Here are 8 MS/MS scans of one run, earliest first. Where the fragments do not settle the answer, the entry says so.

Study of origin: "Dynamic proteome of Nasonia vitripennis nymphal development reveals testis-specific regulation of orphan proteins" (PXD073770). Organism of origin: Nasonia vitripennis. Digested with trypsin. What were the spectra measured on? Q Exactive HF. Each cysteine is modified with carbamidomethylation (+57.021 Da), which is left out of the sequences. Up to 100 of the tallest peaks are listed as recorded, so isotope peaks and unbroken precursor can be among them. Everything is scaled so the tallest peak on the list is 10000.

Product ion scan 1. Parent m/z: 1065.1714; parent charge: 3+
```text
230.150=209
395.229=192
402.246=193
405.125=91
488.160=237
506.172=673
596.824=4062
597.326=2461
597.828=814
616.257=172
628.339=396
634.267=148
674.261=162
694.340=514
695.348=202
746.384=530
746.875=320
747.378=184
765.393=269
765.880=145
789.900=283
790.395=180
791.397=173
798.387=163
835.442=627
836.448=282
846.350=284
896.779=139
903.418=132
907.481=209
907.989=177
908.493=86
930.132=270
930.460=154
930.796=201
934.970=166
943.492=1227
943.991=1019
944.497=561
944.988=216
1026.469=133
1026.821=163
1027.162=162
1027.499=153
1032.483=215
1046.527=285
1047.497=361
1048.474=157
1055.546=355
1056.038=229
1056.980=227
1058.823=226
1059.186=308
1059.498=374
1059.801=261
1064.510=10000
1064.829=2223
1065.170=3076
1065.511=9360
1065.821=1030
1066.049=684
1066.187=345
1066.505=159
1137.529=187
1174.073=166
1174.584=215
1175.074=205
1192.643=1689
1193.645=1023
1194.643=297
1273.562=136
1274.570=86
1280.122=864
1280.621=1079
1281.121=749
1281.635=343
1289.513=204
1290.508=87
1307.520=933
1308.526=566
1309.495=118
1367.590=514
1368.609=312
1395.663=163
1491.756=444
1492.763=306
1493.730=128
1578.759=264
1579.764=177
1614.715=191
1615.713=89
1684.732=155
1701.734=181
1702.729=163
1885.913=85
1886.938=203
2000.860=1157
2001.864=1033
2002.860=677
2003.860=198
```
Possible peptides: {"DSSDTKPDGSSTEPPISPSDPPKNQPEQRV at M+1": "good"}
Elemental formula: C132H210N38O54
Assignments:
mz,ion
230.150,int(TK)
395.229,int(PPIS)
402.246,y3
405.125,b4
488.160,b5-H2O
506.172,b5
596.824,y10^2+
597.326,y10^2+ M+1
597.828,y10^2+ M+2
616.257,b6-H2O
628.339,y5
634.267,b6
746.384,y13^2+
789.900,y14^2+
790.395,y14^2+ M+1
846.350,b8
934.970,y17-NH3^2+
943.492,y17^2+
943.991,y17^2+ M+1
944.497,y17^2+ M+2
1058.823,precursor-H2O^3+
1064.829,precursor^3+
1065.170,precursor^3+ M+1
1065.511,precursor^3+ M+2
1174.073,y22^2+
1174.584,y22^2+ M+1
1192.643,y10
1193.645,y10 M+1
1194.643,y10 M+2
1280.122,y24^2+
1280.621,y24^2+ M+1
1281.121,y24^2+ M+2
1289.513,b13-H2O
1290.508,b13-H2O M+1
1307.520,b13
1308.526,b13 M+1
1491.756,y13
1492.763,y13 M+1
1614.715,b16
1615.713,b16 M+1
1684.732,b17-NH3
1701.734,b17
1702.729,b17 M+1
2000.860,b20
2001.864,b20 M+1
2002.860,b20 M+2
2003.860,b20 M+3

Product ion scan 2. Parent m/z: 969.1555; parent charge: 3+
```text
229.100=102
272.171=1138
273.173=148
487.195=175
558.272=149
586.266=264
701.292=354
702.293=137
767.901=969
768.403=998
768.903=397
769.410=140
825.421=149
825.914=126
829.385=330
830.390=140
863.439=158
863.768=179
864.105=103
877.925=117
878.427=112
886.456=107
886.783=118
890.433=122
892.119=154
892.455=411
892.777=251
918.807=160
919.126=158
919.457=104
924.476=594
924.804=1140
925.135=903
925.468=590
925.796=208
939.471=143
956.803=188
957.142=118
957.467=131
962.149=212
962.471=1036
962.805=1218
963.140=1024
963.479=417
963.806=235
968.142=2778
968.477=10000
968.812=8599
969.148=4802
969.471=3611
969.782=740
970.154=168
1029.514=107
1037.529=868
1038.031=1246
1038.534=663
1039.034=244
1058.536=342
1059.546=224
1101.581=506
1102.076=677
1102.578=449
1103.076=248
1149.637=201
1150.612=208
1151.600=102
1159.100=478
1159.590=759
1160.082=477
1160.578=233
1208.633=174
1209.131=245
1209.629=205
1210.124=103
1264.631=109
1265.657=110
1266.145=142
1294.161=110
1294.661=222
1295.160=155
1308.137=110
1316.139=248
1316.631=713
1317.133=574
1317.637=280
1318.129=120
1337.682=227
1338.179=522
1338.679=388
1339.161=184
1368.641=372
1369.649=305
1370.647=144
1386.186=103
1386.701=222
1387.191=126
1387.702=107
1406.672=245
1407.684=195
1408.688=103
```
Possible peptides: {"MPSGNVDKPVVEDNRDGTVSIKYEPR at M+3": "firm"}
Elemental formula: C123H200N36O43S
Assignments:
mz,ion
229.100,b2
272.171,y2
273.173,y2 M+1
487.195,b5
558.272,a6
586.266,b6
701.292,b7
702.293,b7 M+1
767.901,y13^2+
768.403,y13^2+ M+1
768.903,y13^2+ M+2
769.410,y13^2+ M+3
825.421,y14^2+
829.385,b8
830.390,b8 M+1
892.119,y24^3+
892.455,y24^3+ M+1
939.471,y16^2+
962.149,precursor-H2O^3+
962.471,precursor-NH3^3+
962.805,precursor-NH3^3+ M+1
963.140,precursor-NH3^3+ M+2
963.479,precursor-NH3^3+ M+3
968.142,precursor^3+
968.477,precursor^3+ M+1
968.812,precursor^3+ M+2
969.148,precursor^3+ M+3
1037.529,y18^2+
1038.031,y18^2+ M+1
1038.534,y18^2+ M+2
1039.034,y18^2+ M+3
1101.581,y19^2+
1102.076,y19^2+ M+1
1102.578,y19^2+ M+2
1103.076,y19^2+ M+3
1149.637,y10
1159.100,y20^2+
1208.633,y21^2+
1209.131,y21^2+ M+1
1209.629,y21^2+ M+2
1210.124,y21^2+ M+3
1264.631,y11
1265.657,y22^2+
1294.161,y23^2+
1294.661,y23^2+ M+1
1295.160,y23^2+ M+2
1316.139,b24^2+
1316.631,b24^2+ M+1
1317.133,b24^2+ M+2
1317.637,b24^2+ M+3
1337.682,y24^2+
1338.179,y24^2+ M+1
1338.679,y24^2+ M+2
1368.641,b13
1369.649,b13 M+1
1370.647,b13 M+2
1386.186,y25^2+

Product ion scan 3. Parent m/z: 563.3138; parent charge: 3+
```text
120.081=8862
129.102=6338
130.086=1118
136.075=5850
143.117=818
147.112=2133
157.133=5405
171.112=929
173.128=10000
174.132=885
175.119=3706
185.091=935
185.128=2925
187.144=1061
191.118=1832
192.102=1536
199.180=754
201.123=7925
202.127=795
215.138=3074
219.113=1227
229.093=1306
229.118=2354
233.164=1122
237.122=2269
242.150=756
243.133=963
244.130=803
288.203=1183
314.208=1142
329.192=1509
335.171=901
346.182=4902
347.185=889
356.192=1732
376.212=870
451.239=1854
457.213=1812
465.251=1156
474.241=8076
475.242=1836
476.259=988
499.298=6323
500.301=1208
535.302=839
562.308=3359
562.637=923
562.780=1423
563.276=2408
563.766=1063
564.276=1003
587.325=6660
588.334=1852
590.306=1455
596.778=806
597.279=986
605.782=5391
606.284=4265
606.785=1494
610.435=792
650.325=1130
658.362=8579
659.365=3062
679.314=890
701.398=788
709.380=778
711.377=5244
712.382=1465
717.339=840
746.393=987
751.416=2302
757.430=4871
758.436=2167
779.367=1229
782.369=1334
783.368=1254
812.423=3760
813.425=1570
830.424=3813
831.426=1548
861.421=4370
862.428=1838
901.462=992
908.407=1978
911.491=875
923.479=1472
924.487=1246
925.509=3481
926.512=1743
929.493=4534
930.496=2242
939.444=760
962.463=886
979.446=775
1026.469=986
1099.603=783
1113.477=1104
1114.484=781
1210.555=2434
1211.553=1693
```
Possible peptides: {"VETDKGSLVVAIQGNR at M+2": "firm"}
Elemental formula: C71H124N22O25
Assignments:
mz,ion
175.119,y1
201.123,a2
202.127,a2 M+1
229.118,b2
346.182,y3
347.185,y3 M+1
457.213,y4-NH3
465.251,b9^2+
474.241,y4
475.242,y4 M+1
587.325,y5
588.334,y5 M+1
658.362,y6
659.365,y6 M+1
717.339,b7
757.430,y7
758.436,y7 M+1
830.424,b8
831.426,b8 M+1
929.493,b9
930.496,b9 M+1
1099.603,b11

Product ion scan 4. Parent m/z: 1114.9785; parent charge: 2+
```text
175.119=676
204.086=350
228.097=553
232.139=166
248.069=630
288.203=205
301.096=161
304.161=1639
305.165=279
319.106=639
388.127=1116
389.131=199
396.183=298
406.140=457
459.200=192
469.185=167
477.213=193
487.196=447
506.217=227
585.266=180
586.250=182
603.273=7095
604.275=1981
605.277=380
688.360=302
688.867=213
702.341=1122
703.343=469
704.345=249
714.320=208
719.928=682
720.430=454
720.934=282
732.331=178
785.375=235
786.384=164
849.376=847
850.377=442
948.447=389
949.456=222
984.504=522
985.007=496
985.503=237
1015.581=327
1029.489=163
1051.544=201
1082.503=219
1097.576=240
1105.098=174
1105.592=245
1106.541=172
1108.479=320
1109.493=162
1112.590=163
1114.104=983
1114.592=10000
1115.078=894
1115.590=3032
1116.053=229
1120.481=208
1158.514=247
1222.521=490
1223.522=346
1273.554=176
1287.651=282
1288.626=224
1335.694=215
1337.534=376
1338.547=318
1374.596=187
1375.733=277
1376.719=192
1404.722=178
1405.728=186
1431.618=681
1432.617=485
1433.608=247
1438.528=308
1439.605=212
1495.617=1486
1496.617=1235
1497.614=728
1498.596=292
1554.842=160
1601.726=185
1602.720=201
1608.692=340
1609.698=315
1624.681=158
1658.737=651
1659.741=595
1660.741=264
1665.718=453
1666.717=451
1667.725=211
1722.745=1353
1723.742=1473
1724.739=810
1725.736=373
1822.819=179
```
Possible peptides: {"SCASVGGLGTDNCVM[Oxidation]VPSDER at M+2": "firm"}
Elemental formula: C86H143N27O36S3
Assignments:
mz,ion
175.119,y1
248.069,b2
301.096,b3-H2O
304.161,y2
305.165,y2 M+1
319.106,b3
388.127,b4-H2O
389.131,b4-H2O M+1
406.140,b4
487.196,b5-H2O
506.217,y4
585.266,y5-H2O
586.250,y5-NH3
603.273,y5
604.275,y5 M+1
605.277,y5 M+2
702.341,y6
703.343,y6 M+1
704.345,y6 M+2
714.320,b8-H2O
732.331,b8
785.375,y7-CH4SO
786.384,y7-CH4SO M+1
849.376,y7
850.377,y7 M+1
948.447,y8
949.456,y8 M+1
1108.479,y9
1158.514,y10-CH4SO
1222.521,y10
1223.522,y10 M+1
1273.554,y11-CH4SO
1337.534,y11
1338.547,y11 M+1
1374.596,y12-CH4SO
1431.618,y13-CH4SO
1432.617,y13-CH4SO M+1
1495.617,y13
1496.617,y13 M+1
1497.614,y13 M+2
1601.726,y15-CH4SO
1602.720,y15-CH4SO M+1
1608.692,y14
1609.698,y14 M+1
1624.681,b16
1658.737,y16-CH4SO
1659.741,y16-CH4SO M+1
1660.741,y16-CH4SO M+2
1665.718,y15
1666.717,y15 M+1
1667.725,y15 M+2
1722.745,y16
1723.742,y16 M+1
1724.739,y16 M+2
1725.736,y16 M+3

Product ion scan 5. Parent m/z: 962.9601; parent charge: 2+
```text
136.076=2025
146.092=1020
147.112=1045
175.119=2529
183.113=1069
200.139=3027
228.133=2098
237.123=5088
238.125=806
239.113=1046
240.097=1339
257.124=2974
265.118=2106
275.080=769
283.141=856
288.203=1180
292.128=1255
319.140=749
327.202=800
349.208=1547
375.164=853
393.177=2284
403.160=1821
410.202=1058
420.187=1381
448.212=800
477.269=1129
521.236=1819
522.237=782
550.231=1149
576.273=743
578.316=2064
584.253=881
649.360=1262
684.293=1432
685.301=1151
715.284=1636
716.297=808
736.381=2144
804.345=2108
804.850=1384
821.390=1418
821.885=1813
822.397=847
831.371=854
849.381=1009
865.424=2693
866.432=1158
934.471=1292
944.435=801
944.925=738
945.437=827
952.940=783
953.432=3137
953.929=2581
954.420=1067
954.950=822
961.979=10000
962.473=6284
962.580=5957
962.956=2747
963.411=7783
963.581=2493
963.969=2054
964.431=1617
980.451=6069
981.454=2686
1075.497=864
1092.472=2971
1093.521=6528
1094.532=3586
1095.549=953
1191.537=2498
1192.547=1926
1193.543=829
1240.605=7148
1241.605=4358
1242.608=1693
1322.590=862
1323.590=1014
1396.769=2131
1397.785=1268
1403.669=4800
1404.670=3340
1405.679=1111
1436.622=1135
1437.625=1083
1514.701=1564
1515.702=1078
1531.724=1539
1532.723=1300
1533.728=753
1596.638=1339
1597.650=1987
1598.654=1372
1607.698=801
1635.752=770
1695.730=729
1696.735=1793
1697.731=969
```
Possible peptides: {"TYQQYFLDESATQTTK at M+1": "firm"}
Elemental formula: C85H126N20O31
Assignments:
mz,ion
136.076,imm(Y)
147.112,y1
237.123,a2
238.125,a2 M+1
257.124,int(QQ)
265.118,b2
292.128,int(YQ)
349.208,y3
375.164,b3-H2O
393.177,b3
420.187,int(YQQ)
477.269,y4
521.236,b4
522.237,b4 M+1
578.316,y5
684.293,b5
685.301,b5 M+1
736.381,y7
821.390,y14-H2O^2+
821.885,y14-NH3^2+
831.371,b6
865.424,y8
866.432,y8 M+1
980.451,y9
981.454,y9 M+1
1240.605,y11
1241.605,y11 M+1
1242.608,y11 M+2
1403.669,y12
1404.670,y12 M+1
1405.679,y12 M+2
1514.701,y13-NH3
1515.702,y13-NH3 M+1
1531.724,y13
1532.723,y13 M+1
1533.728,y13 M+2

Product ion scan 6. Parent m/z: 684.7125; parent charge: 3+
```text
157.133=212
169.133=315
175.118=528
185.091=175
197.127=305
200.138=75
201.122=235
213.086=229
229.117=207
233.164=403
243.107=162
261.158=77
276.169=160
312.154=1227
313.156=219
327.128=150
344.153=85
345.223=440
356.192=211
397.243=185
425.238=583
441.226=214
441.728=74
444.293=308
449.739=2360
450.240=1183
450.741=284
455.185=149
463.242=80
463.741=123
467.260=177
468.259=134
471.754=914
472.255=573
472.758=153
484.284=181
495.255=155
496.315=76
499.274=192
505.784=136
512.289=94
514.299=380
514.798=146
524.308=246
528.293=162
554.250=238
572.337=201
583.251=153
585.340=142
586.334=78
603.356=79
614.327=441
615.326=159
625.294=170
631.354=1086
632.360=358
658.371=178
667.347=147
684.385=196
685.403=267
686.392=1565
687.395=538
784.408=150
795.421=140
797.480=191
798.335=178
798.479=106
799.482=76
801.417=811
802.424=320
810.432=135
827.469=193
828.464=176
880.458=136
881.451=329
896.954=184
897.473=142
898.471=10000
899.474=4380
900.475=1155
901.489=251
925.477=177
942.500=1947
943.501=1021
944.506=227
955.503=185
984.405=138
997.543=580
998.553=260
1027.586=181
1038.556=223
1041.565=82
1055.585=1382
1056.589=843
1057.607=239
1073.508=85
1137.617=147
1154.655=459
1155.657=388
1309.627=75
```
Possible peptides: {"FKQNLPVDIVPDNQVAVR": "firm"}
Elemental formula: C92H150N26O27
Assignments:
mz,ion
169.133,int(PV-CO)
175.118,y1
185.091,int(PD-CO)
197.127,int(PV)
201.122,int(DI-CO)
213.086,int(PD)
229.117,int(DI)
243.107,int(QN)
276.169,b2
312.154,int(PVD)
313.156,int(PVD) M+1
327.128,int(PDN)
345.223,y3
356.192,b6-NH3^2+
425.238,int(LPVD)
441.226,y8-NH3^2+
441.728,y8-NH3^2+ M+1
444.293,y4
449.739,y8^2+
450.240,y8^2+ M+1
450.741,y8^2+ M+2
455.185,int(PDNQ)
463.242,b8-NH3^2+
471.754,b8^2+
472.255,b8^2+ M+1
472.758,b8^2+ M+2
484.284,int(KQNL)
499.274,y9^2+
524.308,int(PVDIV)
528.293,b9^2+
603.356,a5
614.327,b5-NH3
615.326,b5-NH3 M+1
625.294,int(PDNQVA)
631.354,b5
632.360,b5 M+1
686.392,y6
687.395,y6 M+1
799.482,a7
801.417,y7
802.424,y7 M+1
827.469,b7
880.458,y8-H2O
881.451,y8-NH3
898.471,y8
899.474,y8 M+1
900.475,y8 M+2
925.477,b8-NH3
942.500,b8
943.501,b8 M+1
944.506,b8 M+2
997.543,y9
998.553,y9 M+1
1027.586,a9
1038.556,b9-NH3
1055.585,b9
1056.589,b9 M+1
1137.617,b10-NH3
1154.655,b10
1155.657,b10 M+1

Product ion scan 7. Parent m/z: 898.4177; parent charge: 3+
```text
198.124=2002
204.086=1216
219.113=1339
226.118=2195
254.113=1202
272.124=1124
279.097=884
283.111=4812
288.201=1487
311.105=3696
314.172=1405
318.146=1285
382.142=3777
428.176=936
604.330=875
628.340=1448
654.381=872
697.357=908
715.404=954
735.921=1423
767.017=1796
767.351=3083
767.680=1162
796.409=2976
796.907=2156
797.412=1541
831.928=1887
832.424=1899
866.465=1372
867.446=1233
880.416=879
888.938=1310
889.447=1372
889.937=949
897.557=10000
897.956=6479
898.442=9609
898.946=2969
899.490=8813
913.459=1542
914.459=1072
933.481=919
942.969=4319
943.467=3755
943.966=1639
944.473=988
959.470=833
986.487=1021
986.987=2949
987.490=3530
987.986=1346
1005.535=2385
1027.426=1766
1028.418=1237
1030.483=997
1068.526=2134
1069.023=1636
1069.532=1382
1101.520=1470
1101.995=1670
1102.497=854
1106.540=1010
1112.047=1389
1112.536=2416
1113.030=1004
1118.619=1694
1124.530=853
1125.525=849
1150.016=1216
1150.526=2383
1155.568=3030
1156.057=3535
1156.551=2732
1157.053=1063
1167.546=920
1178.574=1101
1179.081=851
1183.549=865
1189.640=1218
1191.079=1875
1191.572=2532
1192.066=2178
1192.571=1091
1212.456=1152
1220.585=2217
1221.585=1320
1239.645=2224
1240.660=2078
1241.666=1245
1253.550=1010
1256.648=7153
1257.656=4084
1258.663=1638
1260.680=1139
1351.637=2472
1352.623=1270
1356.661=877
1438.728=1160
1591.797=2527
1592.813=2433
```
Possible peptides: {"M[Oxidation]YASSYFYAPTHPTVEDQVELAR at M+2": "firm"}
Elemental formula: C121H175N29O39S
Assignments:
mz,ion
283.111,a2
311.105,b2
314.172,int(ELA)
318.146,b3-CH4SO
382.142,b3
697.357,y12^2+
715.404,y6
796.409,y14^2+
796.907,y14^2+ M+1
797.412,y14^2+ M+2
831.928,y15^2+
832.424,y15^2+ M+1
913.459,y16^2+
959.470,y8
986.987,y17^2+
987.490,y17^2+ M+1
987.986,y17^2+ M+2
1068.526,y18^2+
1069.023,y18^2+ M+1
1069.532,y18^2+ M+2
1112.047,y19^2+
1155.568,y20^2+
1191.079,y21^2+
1191.572,y21^2+ M+1
1192.066,y21^2+ M+2
1192.571,y21^2+ M+3
1239.645,y11-NH3
1256.648,y11
1257.656,y11 M+1
1258.663,y11 M+2
1591.797,y14
1592.813,y14 M+1

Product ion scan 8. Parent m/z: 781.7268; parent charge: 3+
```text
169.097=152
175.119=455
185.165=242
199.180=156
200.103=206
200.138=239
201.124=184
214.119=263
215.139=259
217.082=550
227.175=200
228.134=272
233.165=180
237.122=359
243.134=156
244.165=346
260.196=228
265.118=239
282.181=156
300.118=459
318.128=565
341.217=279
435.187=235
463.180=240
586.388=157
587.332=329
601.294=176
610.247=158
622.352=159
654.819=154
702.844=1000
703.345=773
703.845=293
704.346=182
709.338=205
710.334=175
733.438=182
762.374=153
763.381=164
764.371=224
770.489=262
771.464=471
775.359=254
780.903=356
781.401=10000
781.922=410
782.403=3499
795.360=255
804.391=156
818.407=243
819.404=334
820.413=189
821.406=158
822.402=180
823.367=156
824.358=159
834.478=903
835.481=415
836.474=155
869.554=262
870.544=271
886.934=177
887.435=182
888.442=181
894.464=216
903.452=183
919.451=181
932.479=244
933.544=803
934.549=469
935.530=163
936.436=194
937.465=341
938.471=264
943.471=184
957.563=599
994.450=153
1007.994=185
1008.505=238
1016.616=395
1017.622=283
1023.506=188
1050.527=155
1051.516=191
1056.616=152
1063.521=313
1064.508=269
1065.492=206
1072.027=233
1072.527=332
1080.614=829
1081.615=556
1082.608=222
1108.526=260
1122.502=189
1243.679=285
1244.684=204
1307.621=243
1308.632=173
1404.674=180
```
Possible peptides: {"LFTQGYQVPPGATYTCIEAPK at M+2": "speculative"}
Assignments:
mz,ion
233.165,a2
244.165,y2
702.844,y13^2+
703.345,y13^2+ M+1
703.845,y13^2+ M+2
704.346,y13^2+ M+3
818.407,y7
819.404,y7 M+1
820.413,y7 M+2
919.451,b8-H2O
937.465,b8
938.471,b8 M+1
1064.508,y9-H2O
1065.492,y9-NH3
1307.621,y12
1308.632,y12 M+1
1404.674,y13